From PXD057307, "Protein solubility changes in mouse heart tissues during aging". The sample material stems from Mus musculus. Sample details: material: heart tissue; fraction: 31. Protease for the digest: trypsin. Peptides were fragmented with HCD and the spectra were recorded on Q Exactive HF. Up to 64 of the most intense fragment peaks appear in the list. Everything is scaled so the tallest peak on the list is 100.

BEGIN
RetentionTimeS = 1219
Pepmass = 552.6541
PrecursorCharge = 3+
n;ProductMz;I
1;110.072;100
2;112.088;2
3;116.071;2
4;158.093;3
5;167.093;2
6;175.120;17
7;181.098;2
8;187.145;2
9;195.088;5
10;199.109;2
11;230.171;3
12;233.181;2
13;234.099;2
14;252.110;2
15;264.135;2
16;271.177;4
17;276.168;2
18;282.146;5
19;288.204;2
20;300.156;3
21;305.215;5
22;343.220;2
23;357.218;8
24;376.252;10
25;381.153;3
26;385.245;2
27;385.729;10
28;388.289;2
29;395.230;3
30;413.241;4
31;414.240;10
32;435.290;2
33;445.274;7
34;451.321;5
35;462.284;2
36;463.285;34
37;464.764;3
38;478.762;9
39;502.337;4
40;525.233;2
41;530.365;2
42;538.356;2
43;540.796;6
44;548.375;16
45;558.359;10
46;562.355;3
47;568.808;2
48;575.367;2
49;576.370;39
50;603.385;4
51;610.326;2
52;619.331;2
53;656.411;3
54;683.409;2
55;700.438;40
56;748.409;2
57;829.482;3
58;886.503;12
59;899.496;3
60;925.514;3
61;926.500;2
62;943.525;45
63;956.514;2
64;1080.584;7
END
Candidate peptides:
- [+304.2071]-ASLHGGEPTTIIR (confidence 99%)
Intensity explained: 89%
Bond coverage: 11 of 12
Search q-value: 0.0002
Source protein: Nidogen-1 (Nid1, P10493)
Species: Mus musculus
What each peak is: y1 = 175.120 | y2 = 288.204 | y4 = 502.337 | y5 = 603.385 | y6 = 700.438 | y7 = 829.482 | y8 = 886.503 | y9 = 943.525 | y10 = 1080.584 | y10(2+) = 540.796 | b1 = 376.252 | b2 = 463.285 | b3 = 576.370 | b4(2+) = 357.218 | b5(2+) = 385.729 | b6(2+) = 414.240 | b7 = 956.514 | b7(2+) = 478.762 | y1-NH3 = 158.093 | y2-NH3 = 271.177 | y6-NH3 = 683.409 | y9-H2O = 925.514 | y9-NH3 = 926.500 | b2-H2O = 445.274 | b3-H2O = 558.359 | b9-H2O(2+) = 568.808 | b10-H2O(2+) = 619.331 | a2 = 435.290 | a3 = 548.375 | internal HG-CO = 167.093 | internal PT-H2O = 181.098 | internal HG = 195.088 | internal PT = 199.109 | internal HGG = 252.110 | internal PTT-H2O = 282.146 | internal PTT = 300.156 | internal HGGE = 381.153 | internal PTTI = 413.241 | immonium H = 110.072 | immonium R-NH3 = 112.088 | tag ion = 305.215